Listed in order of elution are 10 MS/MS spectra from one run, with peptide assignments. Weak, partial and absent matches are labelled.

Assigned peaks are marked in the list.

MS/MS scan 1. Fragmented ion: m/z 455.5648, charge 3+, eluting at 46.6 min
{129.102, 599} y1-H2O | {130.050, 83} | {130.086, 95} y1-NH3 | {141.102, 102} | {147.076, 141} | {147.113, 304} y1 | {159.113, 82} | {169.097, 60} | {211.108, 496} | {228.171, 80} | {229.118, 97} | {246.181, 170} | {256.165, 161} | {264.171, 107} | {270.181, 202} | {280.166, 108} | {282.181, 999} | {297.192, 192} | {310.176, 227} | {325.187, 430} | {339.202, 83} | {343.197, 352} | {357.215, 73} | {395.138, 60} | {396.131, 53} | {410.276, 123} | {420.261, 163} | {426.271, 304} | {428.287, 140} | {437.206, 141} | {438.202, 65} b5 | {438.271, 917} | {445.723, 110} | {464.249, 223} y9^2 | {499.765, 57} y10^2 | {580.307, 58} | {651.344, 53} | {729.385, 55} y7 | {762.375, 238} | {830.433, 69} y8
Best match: EAS(-18.01)PAPTGSHSLTK
Probability correct: 20%
Alternative assignments: E(-18.01)ASPAPTGSHSLTK (15%); another sequence or form (65%)

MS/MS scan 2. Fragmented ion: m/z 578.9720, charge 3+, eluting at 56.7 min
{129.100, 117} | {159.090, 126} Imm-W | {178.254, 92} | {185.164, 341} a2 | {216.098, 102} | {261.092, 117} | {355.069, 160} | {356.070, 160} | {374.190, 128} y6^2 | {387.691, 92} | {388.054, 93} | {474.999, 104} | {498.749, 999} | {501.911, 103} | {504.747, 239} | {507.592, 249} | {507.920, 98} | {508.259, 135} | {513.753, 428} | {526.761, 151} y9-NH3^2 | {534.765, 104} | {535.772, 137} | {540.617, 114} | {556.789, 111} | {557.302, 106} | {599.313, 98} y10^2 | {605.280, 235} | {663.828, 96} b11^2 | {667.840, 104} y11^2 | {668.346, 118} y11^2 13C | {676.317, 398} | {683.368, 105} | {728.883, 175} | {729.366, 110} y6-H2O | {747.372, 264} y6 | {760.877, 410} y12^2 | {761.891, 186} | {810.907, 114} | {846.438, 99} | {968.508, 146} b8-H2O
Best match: LVWHQHGKPQDM(+15.99)LK with an M+2 precursor
Probability correct: 85%
Alternative assignments: another sequence or form (15%)
Bonds covered: 5 of 13
Residues whose order the peaks leave open: L1-V2, Q5-K8, P9-D11, M12-K14

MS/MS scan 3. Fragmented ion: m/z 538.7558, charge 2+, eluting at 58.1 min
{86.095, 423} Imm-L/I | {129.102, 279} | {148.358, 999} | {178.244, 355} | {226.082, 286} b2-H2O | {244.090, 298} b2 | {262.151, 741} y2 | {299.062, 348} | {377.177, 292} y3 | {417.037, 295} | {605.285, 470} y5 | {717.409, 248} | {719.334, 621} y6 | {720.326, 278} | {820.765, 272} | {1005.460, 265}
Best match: ENINDIDSR with an M+1 precursor
Probability correct: 99%
Alternative assignments: nothing close
Bonds covered: 5 of 8
Residues whose order the peaks leave open: E1-N2, D5-I6, S8-R9

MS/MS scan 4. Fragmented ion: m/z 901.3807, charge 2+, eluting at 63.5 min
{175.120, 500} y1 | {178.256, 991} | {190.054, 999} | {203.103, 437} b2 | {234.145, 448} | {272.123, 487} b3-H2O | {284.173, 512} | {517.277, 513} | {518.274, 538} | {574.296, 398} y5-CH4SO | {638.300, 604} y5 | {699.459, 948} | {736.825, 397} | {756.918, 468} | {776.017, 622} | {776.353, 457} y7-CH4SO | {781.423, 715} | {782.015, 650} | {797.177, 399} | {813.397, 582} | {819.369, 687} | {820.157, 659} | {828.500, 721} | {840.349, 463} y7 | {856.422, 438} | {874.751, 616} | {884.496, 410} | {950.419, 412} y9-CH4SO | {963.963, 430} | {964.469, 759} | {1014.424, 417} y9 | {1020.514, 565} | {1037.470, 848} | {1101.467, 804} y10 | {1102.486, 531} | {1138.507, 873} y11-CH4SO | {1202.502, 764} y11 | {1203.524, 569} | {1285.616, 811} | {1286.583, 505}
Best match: TTSYFTSSSSN(+0.98)NTTM(+15.99)R
Probability correct: 80%
Alternative assignments: TTSYFTSSSSNN(+0.98)TTM(+15.99)R (5%)

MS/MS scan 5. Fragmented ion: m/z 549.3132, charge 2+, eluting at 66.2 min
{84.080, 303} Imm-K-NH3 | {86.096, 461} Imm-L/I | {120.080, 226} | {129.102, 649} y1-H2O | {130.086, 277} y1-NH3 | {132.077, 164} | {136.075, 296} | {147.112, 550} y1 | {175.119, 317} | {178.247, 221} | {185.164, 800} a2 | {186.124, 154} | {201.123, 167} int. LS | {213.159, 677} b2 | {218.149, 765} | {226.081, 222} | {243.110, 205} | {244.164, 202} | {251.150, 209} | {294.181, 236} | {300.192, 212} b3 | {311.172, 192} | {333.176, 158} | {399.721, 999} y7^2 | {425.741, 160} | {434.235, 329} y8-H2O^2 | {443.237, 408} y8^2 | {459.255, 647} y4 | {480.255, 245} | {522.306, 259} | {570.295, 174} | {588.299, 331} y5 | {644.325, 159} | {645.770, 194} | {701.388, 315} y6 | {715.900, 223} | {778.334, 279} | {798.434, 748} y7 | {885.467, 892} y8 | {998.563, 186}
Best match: VLSPIEPNTK
Probability correct: 99%
Alternative assignments: nothing close
Bonds covered: 6 of 9
Termini: one end was not made by the enzyme
Residues whose order the peaks leave open: V1-L2, P7-T9

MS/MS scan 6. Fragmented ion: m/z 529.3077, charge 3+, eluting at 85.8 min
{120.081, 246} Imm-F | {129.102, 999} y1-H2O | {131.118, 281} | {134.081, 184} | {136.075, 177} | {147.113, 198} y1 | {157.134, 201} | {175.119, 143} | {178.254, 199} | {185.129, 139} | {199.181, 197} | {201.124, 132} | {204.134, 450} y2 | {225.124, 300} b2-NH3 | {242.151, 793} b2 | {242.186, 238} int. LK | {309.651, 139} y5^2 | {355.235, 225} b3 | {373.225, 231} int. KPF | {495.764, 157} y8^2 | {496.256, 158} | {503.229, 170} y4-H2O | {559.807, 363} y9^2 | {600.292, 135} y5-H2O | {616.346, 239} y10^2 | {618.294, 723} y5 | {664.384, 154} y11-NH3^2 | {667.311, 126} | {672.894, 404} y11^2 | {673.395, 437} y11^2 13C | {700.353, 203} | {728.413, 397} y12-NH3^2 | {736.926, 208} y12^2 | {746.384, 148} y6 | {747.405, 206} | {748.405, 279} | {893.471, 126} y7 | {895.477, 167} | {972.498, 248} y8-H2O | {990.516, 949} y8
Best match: LQLLKPFKPW(+15.99)DGK
Probability correct: 70%
Alternative assignments: another sequence or form (30%)

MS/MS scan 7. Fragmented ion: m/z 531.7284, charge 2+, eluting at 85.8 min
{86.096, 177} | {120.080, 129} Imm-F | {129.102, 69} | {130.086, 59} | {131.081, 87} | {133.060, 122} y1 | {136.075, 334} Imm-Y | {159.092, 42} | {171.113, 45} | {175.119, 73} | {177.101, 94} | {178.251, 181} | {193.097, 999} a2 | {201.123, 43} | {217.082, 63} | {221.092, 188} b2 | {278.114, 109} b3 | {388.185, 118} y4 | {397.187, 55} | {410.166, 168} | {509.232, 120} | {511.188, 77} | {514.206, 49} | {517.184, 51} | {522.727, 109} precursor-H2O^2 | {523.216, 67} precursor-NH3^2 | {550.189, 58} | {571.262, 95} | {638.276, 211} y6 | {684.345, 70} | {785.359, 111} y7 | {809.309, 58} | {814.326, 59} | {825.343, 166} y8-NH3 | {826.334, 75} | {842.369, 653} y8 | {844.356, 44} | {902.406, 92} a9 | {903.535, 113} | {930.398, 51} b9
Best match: GYGFEVPSAN with a sodium ion in place of a proton (+21.982 Da); the site is not settled
Probability correct: 90%
Alternative assignments: nothing close

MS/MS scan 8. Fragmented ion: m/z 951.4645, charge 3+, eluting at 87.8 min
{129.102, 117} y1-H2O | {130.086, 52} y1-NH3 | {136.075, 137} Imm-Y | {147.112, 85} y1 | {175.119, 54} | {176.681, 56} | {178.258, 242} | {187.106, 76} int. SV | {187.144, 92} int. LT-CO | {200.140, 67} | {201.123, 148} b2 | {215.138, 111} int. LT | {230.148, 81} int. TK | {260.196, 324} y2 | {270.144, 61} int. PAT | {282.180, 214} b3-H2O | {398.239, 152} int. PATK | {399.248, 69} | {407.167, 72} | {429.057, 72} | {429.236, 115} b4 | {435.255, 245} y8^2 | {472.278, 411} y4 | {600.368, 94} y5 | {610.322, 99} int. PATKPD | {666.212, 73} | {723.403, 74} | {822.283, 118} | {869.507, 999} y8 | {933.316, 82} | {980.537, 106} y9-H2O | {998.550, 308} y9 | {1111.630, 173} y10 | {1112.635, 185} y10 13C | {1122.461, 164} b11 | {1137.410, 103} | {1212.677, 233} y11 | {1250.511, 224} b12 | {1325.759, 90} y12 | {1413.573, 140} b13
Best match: ISVESGGC[+47.9847]HGFQYNLTLEPATKPDIK
Probability correct: 35%
Alternative assignments: another sequence or form (65%)

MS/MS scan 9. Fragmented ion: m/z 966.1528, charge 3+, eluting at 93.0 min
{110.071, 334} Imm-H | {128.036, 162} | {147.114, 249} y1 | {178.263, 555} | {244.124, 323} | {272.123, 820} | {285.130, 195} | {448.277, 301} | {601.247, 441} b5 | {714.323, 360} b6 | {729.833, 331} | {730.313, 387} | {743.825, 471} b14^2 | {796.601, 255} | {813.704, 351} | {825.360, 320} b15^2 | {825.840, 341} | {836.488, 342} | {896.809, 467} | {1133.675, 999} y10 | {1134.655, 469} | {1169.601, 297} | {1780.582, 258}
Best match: SNDFHIAGESYAGHYIPQIAHEIVVK with an M+1 precursor
Probability correct: 60%
Alternative assignments: another sequence or form (40%)

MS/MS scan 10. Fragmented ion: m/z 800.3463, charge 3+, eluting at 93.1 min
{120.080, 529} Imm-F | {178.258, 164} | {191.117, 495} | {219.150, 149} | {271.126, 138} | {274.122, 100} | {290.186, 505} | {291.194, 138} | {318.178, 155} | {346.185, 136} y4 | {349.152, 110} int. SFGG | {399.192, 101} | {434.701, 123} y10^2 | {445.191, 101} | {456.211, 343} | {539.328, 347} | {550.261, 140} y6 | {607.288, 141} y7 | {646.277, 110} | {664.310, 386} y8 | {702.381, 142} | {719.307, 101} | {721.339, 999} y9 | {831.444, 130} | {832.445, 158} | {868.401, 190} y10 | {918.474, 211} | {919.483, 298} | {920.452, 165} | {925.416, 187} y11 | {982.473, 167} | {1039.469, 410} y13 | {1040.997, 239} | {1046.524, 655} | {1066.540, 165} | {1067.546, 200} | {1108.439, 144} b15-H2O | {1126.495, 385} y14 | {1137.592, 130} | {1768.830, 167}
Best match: GGGFGGGSSFGGGSGFSGGGFGGGGFGGGR
Probability correct: 90%
Alternative assignments: nothing close
Bonds covered: 9 of 29
Residues whose order the peaks leave open: G1-F16, G25-F26, G27-R30

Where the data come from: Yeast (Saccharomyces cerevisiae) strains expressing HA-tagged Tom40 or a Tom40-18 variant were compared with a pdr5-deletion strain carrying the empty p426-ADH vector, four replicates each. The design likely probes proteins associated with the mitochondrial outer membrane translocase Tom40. Sample details: organism: Saccharomyces cerevisiae. The digest was prepared with trypsin. How were the ions fragmented? By HCD.